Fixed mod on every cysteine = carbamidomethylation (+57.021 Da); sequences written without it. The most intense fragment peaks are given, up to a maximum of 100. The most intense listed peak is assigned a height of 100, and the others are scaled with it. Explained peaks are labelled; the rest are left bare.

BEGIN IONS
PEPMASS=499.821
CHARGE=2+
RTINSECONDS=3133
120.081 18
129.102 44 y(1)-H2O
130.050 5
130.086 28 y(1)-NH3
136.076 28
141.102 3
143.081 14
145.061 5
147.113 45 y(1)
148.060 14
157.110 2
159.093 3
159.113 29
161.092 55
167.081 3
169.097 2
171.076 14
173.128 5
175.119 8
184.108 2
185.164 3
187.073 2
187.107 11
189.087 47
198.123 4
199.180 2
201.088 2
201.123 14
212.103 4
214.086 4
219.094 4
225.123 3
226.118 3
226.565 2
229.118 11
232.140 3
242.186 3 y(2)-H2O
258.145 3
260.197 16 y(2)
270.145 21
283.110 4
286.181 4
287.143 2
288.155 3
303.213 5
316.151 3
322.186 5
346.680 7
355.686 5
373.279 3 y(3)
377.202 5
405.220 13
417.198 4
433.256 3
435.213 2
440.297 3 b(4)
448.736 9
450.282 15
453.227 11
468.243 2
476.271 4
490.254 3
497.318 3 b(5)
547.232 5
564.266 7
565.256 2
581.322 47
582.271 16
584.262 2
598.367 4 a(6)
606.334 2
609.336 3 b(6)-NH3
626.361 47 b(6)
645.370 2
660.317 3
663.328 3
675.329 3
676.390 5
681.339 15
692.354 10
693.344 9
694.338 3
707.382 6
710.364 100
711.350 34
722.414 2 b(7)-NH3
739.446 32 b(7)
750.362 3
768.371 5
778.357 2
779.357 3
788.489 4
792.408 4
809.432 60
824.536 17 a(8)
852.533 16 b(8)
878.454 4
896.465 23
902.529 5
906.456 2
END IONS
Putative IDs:
* RGLIGEILK (confidence 95%)
Elemental formula: C45H83N13O12; Theoretical neutral mass: 997.6284 Da; Bond coverage: 5 of 8; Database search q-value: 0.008; From protein: Nucleoside diphosphate kinase (ndk, H9UCK0); Protein's organism: Fervidobacterium pennivorans; Observed mass: 997.627 Da
Likely also present: SKESDIYSIVTEK [z=3] - 377.20 = y(3) | 476.27 = y(4) | 547.23 = b(5) | 660.32 = b(6) | 676.39 = y(6)

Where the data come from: Sample species: Fervidobacterium pennivorans DSM 9078. Conditions of this sample: strain: DSM 9078; genome: CP003260. Enzymatic digestion was performed using trypsin. Spectra were acquired on Orbitrap Exploris 480.